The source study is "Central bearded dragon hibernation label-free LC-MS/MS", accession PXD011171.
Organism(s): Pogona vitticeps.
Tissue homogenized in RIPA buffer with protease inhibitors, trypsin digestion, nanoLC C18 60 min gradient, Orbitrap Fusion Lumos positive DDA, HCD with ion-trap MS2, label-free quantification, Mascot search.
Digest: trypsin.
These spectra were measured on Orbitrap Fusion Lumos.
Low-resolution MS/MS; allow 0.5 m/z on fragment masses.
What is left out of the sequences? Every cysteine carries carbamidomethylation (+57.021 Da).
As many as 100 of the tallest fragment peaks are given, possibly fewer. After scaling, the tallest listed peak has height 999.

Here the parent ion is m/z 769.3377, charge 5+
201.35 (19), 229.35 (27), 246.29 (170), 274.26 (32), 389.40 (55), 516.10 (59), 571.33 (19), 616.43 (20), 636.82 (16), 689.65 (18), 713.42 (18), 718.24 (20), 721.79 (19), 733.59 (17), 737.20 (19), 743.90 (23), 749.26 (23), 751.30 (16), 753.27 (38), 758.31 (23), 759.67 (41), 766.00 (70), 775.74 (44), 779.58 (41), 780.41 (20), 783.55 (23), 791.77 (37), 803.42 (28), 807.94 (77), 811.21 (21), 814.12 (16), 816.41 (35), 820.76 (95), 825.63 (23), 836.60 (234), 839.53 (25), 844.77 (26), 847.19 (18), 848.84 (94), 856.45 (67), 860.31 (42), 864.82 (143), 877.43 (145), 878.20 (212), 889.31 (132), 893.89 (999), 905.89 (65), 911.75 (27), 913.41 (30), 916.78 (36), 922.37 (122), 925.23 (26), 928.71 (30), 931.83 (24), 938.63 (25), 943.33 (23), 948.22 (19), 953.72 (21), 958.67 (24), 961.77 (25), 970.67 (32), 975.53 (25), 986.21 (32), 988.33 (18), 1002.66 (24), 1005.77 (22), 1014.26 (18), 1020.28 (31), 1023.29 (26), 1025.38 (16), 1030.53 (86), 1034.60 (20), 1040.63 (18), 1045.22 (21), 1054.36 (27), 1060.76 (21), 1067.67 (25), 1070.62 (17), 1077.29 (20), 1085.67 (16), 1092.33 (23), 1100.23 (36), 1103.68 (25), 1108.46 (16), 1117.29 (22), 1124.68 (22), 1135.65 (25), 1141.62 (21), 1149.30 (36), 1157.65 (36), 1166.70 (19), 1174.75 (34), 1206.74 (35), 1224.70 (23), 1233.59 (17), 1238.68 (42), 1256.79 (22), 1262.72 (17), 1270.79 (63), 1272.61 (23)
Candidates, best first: {"CLDIDECRTITEACRGDM(+15.99)VCVNQHGGYLCAPR": 0.90}
Monoisotopic mass: 3841.6521 Da | Precursor error: -0.0 ppm | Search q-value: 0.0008 | Source protein: Fibulin-5 (FBLN5, A0A6J0UIF8) | Protein positions: 40-71
Assigned peaks: 779.58: y6, 836.60: y7 +G, 893.89: y8 +G, 1030.53: y9 +H, 1272.61: y11 +NQ, 274.26: b2 +CL, 389.40: b3 +D, 246.29: a2, 780.41: y6 M+1